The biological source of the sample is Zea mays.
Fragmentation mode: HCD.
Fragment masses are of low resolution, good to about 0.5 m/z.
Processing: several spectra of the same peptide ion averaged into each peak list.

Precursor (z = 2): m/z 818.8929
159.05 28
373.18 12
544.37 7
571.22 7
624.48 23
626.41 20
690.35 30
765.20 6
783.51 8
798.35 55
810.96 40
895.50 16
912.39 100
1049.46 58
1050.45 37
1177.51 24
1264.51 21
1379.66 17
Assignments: b2 = 159.05 | b4 = 373.18 | b7-NH3 = 571.22 | y5 = 626.41 | y13++ = 690.35 | y7 = 798.35 | y8-NH3 = 895.50 | y8 = 912.39 | y9 = 1049.46 | y9 isotope = 1050.45 | y11 = 1177.51 | y12 = 1264.51 | y13 = 1379.66
Match: SAVDSGAHNATNSLHR (confidence 0.99)
PTMs: none | Formula: C65H105N25O25 | Calculated mass: 1635.7713 Da | Intensity explained: 83% | Stretches of unproven order: S1-A2, G6-A7, A10-T11, N12-R16